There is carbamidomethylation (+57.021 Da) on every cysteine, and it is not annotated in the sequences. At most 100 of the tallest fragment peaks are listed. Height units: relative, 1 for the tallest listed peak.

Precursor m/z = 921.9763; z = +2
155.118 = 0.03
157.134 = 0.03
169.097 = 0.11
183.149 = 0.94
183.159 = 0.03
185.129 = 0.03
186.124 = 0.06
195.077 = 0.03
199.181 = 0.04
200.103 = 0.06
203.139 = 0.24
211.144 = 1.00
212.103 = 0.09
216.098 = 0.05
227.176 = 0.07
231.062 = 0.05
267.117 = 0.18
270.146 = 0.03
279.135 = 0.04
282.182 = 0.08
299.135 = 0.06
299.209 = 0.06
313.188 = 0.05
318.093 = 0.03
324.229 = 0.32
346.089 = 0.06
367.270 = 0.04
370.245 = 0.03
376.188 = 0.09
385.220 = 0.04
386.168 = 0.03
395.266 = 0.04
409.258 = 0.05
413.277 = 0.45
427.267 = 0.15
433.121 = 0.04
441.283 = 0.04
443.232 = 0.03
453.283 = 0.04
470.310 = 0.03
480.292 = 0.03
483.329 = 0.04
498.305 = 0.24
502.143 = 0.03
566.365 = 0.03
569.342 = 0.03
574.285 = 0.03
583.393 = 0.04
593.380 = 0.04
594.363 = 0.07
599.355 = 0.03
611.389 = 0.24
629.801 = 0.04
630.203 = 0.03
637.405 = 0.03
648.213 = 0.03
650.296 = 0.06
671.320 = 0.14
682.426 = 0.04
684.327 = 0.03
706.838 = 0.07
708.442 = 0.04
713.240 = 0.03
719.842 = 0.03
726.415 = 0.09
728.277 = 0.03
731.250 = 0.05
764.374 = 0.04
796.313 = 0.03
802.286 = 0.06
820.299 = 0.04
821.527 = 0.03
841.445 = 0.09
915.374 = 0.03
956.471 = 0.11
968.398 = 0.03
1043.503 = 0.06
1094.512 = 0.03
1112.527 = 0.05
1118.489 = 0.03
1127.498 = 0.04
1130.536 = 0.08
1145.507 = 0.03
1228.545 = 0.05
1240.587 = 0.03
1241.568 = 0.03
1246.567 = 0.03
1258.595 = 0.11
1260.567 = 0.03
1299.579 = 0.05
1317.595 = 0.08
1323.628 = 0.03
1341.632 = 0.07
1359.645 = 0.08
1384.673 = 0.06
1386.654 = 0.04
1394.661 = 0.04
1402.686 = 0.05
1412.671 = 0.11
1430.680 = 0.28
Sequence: LGKQAIDDDSSQTAPILA (confident, 99%)
Monoisotopic mass: 1841.9371 Da
Explained intensity: 47%
Bond coverage: 14 of 17
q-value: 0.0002
Protein: Electron transfer flavoprotein subunit beta (etfb-1, Q9TXI4)
Residues: 119-136
Taxon: Caenorhabditis elegans
Neutral mass: 1841.938 Da
Order not shown by the fragments: L1-K3, L17-A18
Assignments:
185.13	y2-H2O
203.14	y2
270.15	int(TAP)
282.18	b3-NH3
299.21	b3
313.19	int(QAI)
318.09	int(DDS)
324.23	int(PIL)
346.09	int(DDD)
385.22	int(GKQA)
395.27	y4-H2O
409.26	b4-H2O
413.28	y4
427.27	b4
433.12	int(DDDS)
441.28	int(KQAI)
470.31	a5
480.29	b5-H2O
498.31	b5
583.39	a6
593.38	b6-H2O
594.36	b6-NH3
611.39	b6
629.80	b12^2
671.32	b13-H2O^2
706.84	b14-H2O^2
726.42	b7
764.37	b15^2
841.45	b8
956.47	b9
1043.50	b10
1112.53	b11-H2O
1130.54	b11
1240.59	b12-H2O
1241.57	b12-NH3
1258.60	b12
1341.63	b13-H2O
1359.65	b13
1402.69	a14
1412.67	b14-H2O
1430.68	b14

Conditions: Taxonomy: Caenorhabditis elegans. The sample: strain: syp-4::ha(ie29); gfp::cosa-1(meIs8); genotype: HA-tagged SYP-4, GFP-tagged COSA-1; material: meiotic nuclei from germline; time: young adult (48 hours after L1); medium: peptone-enriched nematode growth medium with E. coli OP50; treatment: bait: anti-HA antibody (SYP-4::HA); extract: anti-HA immunoprecipitation, in-gel digestion. The protease here was chymotrypsin.